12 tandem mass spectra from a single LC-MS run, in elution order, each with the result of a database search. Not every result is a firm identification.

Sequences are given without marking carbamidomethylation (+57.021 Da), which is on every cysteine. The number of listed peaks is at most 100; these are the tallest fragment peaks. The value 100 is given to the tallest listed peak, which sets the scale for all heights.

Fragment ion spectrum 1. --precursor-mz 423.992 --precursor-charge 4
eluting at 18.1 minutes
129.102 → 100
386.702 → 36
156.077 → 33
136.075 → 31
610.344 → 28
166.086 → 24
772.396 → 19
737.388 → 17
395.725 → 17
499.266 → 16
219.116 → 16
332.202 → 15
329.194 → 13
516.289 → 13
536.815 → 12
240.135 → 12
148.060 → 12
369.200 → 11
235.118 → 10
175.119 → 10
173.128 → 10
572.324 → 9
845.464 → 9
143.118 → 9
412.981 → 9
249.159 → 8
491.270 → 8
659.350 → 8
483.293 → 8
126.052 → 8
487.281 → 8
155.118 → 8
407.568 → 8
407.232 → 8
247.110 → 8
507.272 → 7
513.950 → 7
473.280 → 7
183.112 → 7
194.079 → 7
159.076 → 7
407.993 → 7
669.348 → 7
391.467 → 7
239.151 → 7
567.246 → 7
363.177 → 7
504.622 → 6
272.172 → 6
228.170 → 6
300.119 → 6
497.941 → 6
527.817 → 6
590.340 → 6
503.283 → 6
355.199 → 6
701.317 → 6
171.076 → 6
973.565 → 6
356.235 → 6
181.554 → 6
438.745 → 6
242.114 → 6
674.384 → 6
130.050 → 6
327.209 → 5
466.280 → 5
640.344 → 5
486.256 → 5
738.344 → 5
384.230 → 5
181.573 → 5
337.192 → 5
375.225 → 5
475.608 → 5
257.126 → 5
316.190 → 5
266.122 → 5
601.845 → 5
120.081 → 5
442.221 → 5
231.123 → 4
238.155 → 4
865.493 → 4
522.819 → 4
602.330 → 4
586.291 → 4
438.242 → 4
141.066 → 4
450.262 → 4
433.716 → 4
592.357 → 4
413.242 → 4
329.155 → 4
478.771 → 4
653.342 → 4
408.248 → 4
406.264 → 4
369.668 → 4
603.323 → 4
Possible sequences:
1) VM[+15.9949]VKPGSIKPHQKVE (confidence 90%)
Matched peaks: y1-18 130.050 | y1 148.060 | b2-64 183.112 | a2 219.116 | b2 247.110 | y6^2+ 369.200 | y3 375.225 | y11^3+ 407.232 | y11^3+ 13C 407.568 | parent-64^4+ 407.993 | parent-64^4+ 13C 408.248 | y4-17 486.256 | y4 503.283 | y11^2+ 610.344 | y5 640.344 | y12^2+ 674.384 | y6 737.388 | y7 865.493

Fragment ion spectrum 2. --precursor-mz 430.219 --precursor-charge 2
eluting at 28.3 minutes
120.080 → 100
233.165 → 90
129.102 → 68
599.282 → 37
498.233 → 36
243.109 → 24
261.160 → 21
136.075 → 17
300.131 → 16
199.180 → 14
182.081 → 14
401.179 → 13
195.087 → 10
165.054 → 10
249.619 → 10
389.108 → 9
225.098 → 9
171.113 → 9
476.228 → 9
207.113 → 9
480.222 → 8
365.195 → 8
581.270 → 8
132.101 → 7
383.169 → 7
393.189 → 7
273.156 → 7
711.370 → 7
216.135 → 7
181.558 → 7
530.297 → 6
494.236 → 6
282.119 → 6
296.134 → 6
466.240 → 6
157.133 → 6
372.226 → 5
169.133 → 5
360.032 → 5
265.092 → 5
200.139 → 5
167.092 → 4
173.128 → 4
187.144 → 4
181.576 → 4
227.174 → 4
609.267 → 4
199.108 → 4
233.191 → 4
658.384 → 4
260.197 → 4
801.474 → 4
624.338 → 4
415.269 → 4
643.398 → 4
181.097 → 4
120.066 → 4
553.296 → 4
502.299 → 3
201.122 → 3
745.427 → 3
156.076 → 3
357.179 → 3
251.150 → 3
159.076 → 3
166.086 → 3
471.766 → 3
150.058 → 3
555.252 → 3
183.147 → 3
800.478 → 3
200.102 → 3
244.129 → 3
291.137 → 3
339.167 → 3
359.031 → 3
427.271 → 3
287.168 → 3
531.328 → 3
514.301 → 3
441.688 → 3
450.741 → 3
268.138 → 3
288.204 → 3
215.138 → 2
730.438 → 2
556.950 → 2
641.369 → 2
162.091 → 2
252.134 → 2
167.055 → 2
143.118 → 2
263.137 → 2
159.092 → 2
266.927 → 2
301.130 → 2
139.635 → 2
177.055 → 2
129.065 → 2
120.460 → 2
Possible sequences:
1) FITPTGHS (confidence 99%)
Matched peaks: imm. F 120.080 | int(TG) 159.076 | int(GH-28) 167.092 | int(TP-28) 171.113 | int(TP-18) 181.097 | int(IT-28) 187.144 | int(GH) 195.087 | int(TP) 199.108 | int(IT) 215.138 | y2-18 225.098 | a2 233.165 | y2 243.109 | y5^2+ 249.619 | b2 261.160 | y3-18 282.119 | y6-18^2+ 291.137 | int(TGH) 296.134 | y3 300.131 | int(TPTG) 357.179 | y4-18 383.169 | int(PTGH) 393.189 | y4 401.179 | y5-18 480.222 | y5 498.233 | y6-18 581.270 | y6 599.282

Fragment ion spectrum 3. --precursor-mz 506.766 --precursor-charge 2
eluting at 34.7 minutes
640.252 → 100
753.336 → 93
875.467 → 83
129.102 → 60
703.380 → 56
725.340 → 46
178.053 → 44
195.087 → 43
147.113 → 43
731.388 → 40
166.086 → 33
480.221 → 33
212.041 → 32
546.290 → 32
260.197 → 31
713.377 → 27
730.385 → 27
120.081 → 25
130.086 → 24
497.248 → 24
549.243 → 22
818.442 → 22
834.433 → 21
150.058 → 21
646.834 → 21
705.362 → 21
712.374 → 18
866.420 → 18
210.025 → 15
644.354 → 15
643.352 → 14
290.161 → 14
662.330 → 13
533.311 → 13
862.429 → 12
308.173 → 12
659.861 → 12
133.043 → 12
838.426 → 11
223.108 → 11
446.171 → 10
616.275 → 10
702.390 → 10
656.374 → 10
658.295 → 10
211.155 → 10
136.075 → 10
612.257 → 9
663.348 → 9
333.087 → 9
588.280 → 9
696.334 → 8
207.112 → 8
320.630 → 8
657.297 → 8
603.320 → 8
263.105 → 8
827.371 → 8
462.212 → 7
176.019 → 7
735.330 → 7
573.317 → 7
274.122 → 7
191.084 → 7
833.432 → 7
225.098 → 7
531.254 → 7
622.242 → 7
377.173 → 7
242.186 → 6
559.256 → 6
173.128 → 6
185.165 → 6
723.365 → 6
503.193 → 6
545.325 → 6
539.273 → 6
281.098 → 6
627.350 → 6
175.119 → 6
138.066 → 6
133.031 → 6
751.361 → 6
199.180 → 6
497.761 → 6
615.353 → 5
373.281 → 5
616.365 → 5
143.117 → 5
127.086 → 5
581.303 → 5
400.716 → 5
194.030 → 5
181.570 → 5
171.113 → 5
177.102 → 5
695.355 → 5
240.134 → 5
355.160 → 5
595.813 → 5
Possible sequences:
1) HGLGDCIIK (confidence 99%)
Matched peaks: y1-18 129.102 | y1-17 130.086 | imm. C(cam) 133.043 | y1 147.113 | b2 195.087 | y2-18 242.186 | y2 260.197 | b3-18 290.161 | b3 308.173 | b6^2+ 320.630 | int(GDC) 333.087 | y3 373.281 | b7^2+ 377.173 | y7-18^2+ 400.716 | int(LGDC) 446.171 | b5-18 462.212 | b5 480.221 | parent-18^2+ 497.761 | y4 533.311 | a6 612.257 | b6-18 622.242 | b6 640.252 | y6 705.362 | a7 725.340 | b7-18 735.330 | b7 753.336 | y7 818.442 | a8 838.426 | b8 866.420 | y8 875.467

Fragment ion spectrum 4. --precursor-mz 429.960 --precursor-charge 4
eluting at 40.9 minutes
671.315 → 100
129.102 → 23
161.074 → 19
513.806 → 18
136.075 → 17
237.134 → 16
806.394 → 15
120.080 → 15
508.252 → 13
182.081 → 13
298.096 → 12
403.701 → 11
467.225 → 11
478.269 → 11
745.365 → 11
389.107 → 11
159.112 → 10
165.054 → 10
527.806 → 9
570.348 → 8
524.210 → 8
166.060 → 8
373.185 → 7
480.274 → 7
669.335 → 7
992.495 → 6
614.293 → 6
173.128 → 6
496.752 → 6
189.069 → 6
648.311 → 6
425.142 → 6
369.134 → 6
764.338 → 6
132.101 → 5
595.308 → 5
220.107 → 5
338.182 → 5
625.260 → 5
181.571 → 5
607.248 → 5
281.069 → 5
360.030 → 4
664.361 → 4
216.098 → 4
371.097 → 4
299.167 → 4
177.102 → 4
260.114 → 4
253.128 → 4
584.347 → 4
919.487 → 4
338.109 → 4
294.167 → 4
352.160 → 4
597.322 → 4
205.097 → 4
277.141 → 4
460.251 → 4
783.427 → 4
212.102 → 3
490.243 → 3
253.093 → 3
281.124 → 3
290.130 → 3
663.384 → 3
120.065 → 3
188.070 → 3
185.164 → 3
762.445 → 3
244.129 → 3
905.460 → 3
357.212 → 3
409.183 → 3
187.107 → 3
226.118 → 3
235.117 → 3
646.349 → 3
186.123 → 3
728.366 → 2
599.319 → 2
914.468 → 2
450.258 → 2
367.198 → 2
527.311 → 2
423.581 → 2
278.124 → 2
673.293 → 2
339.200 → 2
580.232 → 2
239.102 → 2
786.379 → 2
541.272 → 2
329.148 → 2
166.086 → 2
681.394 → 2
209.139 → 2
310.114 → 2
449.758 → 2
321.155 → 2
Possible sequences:
1) VHDGDTVSVHRPSFY at M+1 (confidence 99%)
Matched peaks: imm. F 120.080 | imm. Y 136.075 | y1 182.081 | b4^2+ 205.097 | a2 209.139 | b2 237.134 | int(HDG) 310.114 | y2 329.148 | b3 352.160 | y6^2+ 403.701 | b4 409.183 | int(HDGD) 425.142 | y8^2+ 496.752 | b5 524.210 | b6-18 607.248 | b6 625.260 | y5 669.335 | y6 806.394 | y7 905.460 | y8 992.495

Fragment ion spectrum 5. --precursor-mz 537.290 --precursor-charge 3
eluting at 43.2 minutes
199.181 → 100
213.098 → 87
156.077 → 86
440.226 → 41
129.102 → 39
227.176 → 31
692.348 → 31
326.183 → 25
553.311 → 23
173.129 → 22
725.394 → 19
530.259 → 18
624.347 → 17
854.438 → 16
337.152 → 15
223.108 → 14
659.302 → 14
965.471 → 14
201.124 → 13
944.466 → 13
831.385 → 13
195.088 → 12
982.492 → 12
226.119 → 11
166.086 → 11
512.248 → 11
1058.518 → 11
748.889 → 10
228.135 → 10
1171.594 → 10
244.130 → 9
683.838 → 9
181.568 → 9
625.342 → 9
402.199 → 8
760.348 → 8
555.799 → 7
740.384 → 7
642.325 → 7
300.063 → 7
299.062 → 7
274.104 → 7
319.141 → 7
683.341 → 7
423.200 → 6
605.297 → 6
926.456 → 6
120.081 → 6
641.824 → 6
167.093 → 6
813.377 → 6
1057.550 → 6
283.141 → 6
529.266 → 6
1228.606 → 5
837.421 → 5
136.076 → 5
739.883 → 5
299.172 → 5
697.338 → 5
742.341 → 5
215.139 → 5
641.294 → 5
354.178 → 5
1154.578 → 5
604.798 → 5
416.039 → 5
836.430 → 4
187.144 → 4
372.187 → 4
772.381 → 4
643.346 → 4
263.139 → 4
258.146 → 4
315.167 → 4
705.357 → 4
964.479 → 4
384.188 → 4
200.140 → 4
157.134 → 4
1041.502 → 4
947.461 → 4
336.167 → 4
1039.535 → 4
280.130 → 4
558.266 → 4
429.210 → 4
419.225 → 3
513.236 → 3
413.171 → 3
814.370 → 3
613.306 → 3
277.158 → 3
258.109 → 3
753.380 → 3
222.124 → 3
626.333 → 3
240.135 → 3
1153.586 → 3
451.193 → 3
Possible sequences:
1) ILTGDKQETAINIGH (confidence 99%)
Matched peaks: y1 156.077 | int(LT-28) 187.144 | y2-18 195.088 | a2 199.181 | int(IN-28) 200.140 | y2 213.098 | int(LT) 215.139 | b2 227.176 | int(IN) 228.135 | int(DK) 244.130 | int(QE) 258.109 | int(TGD) 274.104 | y5^2+ 277.158 | int(AIN) 299.172 | y3 326.183 | int(DKQ) 372.187 | int(TGDK) 402.199 | y4-17 423.200 | int(GDKQ) 429.210 | y4 440.226 | y5 553.311 | y10^2+ 555.799 | y11-17^2+ 604.798 | y11-17^2+ 13C 605.297 | y11^2+ 613.306 | y6 624.347 | y12^2+ 641.824 | y12^2+ 13C 642.325 | y13-18^2+ 683.341 | y13-17^2+ 683.838 | y13^2+ 692.348 | y7 725.394 | y14-18^2+ 739.883 | y14-18^2+ 13C 740.384 | y14^2+ 748.889 | y8-18 836.430 | y8 854.438 | y9-18 964.479 | y9-17 965.471 | y9 982.492 | b10-18 1039.535 | b10 1057.550

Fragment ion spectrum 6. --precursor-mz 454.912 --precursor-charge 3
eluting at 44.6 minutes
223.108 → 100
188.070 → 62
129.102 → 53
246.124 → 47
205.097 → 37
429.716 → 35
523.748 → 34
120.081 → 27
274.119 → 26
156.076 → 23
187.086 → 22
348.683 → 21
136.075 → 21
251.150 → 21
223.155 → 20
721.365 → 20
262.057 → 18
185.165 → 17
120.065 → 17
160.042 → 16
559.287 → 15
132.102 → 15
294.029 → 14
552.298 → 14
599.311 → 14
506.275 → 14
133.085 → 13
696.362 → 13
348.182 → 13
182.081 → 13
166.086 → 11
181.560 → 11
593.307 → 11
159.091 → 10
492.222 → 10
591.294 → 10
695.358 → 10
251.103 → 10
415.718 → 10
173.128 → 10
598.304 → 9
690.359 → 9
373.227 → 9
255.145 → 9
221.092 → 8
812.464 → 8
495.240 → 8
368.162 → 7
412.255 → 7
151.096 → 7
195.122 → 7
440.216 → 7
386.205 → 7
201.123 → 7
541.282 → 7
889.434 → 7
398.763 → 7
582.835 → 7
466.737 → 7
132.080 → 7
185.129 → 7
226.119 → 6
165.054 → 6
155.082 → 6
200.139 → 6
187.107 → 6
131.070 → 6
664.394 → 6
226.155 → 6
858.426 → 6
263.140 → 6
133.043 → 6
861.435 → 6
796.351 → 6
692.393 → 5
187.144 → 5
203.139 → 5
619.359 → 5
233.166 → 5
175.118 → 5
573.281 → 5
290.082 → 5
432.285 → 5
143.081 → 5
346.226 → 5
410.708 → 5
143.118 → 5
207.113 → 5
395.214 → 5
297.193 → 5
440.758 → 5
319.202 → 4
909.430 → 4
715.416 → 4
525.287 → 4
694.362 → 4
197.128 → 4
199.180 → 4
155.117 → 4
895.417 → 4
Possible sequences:
1) AAKDFQDRVQAL at M+1 (confidence 65%)
Matched peaks: imm. F 120.081 | y1 132.102 | b2 143.081 | y2-18 185.129 | y2 203.139 | b4 386.205 | y4-18 412.255 | b8^2+ 466.737

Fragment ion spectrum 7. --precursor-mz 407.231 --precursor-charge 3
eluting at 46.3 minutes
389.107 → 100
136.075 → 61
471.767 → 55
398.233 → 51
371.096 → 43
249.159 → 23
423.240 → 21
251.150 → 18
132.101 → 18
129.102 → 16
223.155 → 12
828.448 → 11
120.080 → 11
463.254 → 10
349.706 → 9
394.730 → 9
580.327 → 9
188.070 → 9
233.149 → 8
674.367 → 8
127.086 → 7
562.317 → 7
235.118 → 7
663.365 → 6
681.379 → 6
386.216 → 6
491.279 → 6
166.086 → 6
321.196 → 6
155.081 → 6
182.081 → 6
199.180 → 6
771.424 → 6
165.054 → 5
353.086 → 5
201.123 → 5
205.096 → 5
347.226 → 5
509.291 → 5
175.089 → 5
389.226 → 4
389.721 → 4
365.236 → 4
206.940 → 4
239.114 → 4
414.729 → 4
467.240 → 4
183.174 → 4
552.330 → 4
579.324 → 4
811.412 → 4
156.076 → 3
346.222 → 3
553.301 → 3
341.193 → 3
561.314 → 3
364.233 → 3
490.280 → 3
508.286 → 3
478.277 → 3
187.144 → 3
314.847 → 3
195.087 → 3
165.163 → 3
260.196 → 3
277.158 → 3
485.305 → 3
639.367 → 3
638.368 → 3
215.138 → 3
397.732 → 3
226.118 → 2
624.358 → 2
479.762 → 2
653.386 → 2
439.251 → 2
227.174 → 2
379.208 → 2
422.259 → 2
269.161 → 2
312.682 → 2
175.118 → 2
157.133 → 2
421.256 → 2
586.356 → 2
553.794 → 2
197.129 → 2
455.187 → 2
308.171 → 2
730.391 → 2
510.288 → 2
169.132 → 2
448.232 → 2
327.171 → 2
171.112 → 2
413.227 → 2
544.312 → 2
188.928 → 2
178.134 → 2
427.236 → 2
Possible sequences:
1) LYPGPGRVGRF at M+1 (confidence 99%)
Matched peaks: imm. F 120.080 | imm. Y 136.075 | y1 166.086 | a2 249.159 | b2 277.158 | y9^3+ 314.847 | y3 379.208 | y7-17^2+ 386.216 | y7^2+ 394.730 | y8-17^2+ 414.729 | y8^2+ 423.240 | y9-17^2+ 463.254 | y9^2+ 471.767 | y4 478.277 | y10^2+ 553.301 | y6-17 674.367 | y7-17 771.424 | y8-17 828.448

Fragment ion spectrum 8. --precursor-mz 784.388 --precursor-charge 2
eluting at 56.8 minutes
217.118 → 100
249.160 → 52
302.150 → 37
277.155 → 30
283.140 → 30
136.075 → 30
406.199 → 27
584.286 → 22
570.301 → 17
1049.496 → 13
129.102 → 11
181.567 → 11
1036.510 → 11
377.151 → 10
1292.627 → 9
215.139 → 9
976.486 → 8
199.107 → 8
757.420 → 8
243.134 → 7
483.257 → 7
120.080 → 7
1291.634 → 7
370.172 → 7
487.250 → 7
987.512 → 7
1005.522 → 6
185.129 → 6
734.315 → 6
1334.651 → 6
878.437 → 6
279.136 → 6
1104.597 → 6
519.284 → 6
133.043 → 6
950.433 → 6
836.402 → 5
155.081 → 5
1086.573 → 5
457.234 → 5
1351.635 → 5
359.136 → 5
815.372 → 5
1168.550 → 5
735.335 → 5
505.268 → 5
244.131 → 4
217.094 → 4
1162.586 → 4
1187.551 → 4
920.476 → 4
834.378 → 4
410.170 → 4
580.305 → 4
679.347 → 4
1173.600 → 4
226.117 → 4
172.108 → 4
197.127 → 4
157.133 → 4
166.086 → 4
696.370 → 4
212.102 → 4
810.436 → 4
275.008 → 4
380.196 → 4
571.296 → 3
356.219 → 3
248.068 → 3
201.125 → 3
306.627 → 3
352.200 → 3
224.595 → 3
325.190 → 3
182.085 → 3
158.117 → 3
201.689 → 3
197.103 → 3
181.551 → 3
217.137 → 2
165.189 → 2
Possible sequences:
1) YLEIVDKGSVSCPT (confidence 99%)
Matched peaks: imm. C(cam) 133.043 | imm. Y 136.075 | y2-18 199.107 | int(LE-28) 215.139 | y2 217.118 | int(LE) 243.134 | int(DK) 244.131 | a2 249.160 | b2 277.155 | int(LEI) 356.219 | y3-18 359.136 | y3 377.151 | b3 406.199 | int(EIVD) 457.234 | b4 519.284 | y9 950.433 | b9-18 987.512 | b9 1005.522 | y10 1049.496 | b10-18 1086.573 | b10 1104.597 | y11 1162.586 | b11-18 1173.600 | y12 1291.634 | y12 13C 1292.627 | b12-17 1334.651

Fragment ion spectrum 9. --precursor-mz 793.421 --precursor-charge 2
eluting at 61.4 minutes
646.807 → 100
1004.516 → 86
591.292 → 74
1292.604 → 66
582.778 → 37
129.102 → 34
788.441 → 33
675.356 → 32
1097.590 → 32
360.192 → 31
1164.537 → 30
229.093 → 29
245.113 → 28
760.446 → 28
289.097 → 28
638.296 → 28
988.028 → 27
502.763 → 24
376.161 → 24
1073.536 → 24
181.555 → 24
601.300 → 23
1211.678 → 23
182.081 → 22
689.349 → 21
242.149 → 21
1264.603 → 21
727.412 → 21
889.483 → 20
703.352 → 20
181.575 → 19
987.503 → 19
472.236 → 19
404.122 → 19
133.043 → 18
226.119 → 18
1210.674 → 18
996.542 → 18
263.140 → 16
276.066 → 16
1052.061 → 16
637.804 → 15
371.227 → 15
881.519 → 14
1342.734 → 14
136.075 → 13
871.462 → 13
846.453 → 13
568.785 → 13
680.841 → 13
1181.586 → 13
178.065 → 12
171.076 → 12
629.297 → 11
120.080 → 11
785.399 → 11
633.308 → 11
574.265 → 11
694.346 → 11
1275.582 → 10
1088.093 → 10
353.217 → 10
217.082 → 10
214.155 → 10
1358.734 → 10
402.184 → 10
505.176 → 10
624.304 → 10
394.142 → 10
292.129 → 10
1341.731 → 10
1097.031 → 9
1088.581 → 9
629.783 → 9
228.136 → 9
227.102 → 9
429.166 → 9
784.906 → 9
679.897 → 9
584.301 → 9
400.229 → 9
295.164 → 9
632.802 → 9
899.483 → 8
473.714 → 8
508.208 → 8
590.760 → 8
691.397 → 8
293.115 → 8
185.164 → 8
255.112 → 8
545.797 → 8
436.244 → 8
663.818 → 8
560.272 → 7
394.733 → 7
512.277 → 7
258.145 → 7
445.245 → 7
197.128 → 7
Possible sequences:
1) NNFLTDAKRPALPE (confidence 90%)
Matched peaks: imm. F 120.080 | y2-18 227.102 | b2 229.093 | y2 245.113 | b3 376.161 | parent-17^2+ 784.906 | y8 881.519 | y9 996.542 | y10 1097.590 | y11 1210.674 | y11 13C 1211.678 | b12 1341.731 | b12 13C 1342.734

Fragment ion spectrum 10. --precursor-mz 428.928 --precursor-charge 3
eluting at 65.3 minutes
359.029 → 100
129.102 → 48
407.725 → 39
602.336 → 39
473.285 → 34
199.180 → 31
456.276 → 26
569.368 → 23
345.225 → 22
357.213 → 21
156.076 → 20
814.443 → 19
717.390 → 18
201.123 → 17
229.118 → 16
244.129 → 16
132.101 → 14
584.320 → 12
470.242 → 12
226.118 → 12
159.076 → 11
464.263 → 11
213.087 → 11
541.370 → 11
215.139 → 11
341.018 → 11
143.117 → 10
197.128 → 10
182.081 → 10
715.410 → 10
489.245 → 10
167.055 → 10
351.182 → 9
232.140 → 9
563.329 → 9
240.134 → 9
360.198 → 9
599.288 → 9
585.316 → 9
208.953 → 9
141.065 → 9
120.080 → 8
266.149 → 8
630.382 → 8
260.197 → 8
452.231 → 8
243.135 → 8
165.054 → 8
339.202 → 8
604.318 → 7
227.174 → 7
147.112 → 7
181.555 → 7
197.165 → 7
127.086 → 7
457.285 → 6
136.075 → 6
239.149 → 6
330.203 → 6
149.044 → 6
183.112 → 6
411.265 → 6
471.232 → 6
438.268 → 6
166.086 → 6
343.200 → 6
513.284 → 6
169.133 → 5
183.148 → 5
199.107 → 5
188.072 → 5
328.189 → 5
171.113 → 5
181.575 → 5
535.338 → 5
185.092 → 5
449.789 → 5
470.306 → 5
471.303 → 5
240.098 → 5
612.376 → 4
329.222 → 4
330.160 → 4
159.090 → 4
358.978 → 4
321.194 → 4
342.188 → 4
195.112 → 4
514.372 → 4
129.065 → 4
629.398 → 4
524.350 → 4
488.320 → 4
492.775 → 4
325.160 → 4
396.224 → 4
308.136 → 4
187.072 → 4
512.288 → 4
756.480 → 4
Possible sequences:
1) KDIVLLEQGRL at M+1 (confidence 99%)
Matched peaks: y1 132.101 | b2-18 226.118 | b2 244.129 | int(DIV) 328.189 | a3 329.222 | b3-18 339.202 | int(QGR) 342.188 | y3 345.225 | b3 357.213 | b4-18 438.268 | b4 456.276 | int(EQGR) 471.232 | y4 473.285 | a5 541.370 | b5 569.368 | y5-18 584.320 | y5 602.336 | y6 715.410

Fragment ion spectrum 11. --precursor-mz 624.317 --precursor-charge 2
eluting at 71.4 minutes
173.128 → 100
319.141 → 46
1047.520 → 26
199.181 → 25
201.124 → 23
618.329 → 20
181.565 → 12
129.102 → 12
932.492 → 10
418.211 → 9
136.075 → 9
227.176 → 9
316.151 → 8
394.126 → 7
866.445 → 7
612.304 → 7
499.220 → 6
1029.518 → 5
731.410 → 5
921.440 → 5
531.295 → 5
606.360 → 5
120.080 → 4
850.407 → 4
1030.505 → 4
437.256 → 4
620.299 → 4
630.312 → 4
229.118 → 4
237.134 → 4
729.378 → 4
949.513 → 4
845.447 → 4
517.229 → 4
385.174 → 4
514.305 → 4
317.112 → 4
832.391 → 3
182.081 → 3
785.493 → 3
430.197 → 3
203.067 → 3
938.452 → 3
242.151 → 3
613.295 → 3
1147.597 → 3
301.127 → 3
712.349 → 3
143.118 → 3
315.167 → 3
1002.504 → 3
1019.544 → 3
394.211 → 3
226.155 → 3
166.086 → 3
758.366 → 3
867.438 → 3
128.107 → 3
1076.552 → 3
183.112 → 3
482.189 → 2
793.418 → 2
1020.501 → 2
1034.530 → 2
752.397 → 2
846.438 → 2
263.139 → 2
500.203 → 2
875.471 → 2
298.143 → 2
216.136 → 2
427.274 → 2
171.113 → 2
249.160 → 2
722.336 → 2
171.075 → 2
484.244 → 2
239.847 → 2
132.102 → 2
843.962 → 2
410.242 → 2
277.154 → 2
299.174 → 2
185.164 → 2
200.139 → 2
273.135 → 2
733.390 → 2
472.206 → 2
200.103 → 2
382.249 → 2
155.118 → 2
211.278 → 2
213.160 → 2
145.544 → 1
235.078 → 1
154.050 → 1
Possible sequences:
1) SIDSNISLVHY (confidence 99%)
Matched peaks: imm. Y 136.075 | a2 173.128 | y1 182.081 | b2-18 183.112 | int(LV-28) 185.164 | b2 201.124 | int(DS) 203.067 | int(LV) 213.160 | int(ID) 229.118 | int(VH) 237.134 | b3-18 298.143 | int(SNI) 315.167 | b3 316.151 | int(DSN) 317.112 | y2 319.141 | b4-18 385.174 | y3 418.211 | int(IDSN) 430.197 | int(SLVH) 437.256 | b5-18 499.220 | b5-17 500.203 | b5 517.229 | y4 531.295 | b6-18 612.304 | y5 618.329 | b6 630.312 | y6 731.410 | y7 845.447 | y8 932.492 | y9-18 1029.518 | y9-17 1030.505 | y9 1047.520

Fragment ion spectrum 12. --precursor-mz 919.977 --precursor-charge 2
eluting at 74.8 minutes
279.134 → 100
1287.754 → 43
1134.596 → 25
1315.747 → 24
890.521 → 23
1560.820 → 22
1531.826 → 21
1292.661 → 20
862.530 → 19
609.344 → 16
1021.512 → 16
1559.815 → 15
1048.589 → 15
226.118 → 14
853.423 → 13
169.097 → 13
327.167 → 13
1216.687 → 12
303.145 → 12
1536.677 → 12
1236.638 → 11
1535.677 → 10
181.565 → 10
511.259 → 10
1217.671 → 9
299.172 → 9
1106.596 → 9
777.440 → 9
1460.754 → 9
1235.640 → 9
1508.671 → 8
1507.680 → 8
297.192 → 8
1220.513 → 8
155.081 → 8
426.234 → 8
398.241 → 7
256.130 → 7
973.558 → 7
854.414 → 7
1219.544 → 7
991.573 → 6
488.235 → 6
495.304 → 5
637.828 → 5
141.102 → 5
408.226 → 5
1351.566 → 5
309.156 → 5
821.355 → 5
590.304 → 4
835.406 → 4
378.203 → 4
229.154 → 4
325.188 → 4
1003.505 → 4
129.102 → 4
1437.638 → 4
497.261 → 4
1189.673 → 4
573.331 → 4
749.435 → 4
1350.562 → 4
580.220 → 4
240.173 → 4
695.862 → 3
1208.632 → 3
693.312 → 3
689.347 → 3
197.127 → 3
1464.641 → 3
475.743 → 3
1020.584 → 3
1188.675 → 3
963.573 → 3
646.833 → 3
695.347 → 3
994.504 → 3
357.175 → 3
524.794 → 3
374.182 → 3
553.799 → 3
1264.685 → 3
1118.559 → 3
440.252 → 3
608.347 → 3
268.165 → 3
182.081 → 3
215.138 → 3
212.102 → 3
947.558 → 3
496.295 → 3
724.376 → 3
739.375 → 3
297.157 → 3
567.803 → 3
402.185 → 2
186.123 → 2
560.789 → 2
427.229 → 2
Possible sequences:
1) EDPRLQNPAITGPAVPY at M+1 (confidence 99%)
Matched peaks: y1 182.081 | int(GPA) 226.118 | int(TGP) 256.130 | int(PAV) 268.165 | y2 279.134 | int(GPAV) 325.188 | int(TGPA) 327.167 | y3 378.203 | int(PAITG) 440.252 | b8^2+ 475.743 | int(PRLQ) 495.304 | b9^2+ 511.259 | b10^2+ 567.803 | int(PRLQN) 609.344 | b12-18^2+ 637.828 | b12^2+ 646.833 | b6 739.375 | b7-18 835.406 | b7 853.423 | b9-18 1003.505 | b9 1021.512 | a10 1106.596 | b10 1134.596 | b11 1235.640 | b11 13C 1236.638 | b12 1292.661 | b14 1460.754 | a15 1531.826 | b15 1559.815 | b15 13C 1560.820

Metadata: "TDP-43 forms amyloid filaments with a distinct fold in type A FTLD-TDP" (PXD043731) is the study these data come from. The sample was prepared from Homo sapiens. Digestion was done with chymotrypsin. Recorded with HCD fragmentation (instrument: Orbitrap Eclipse).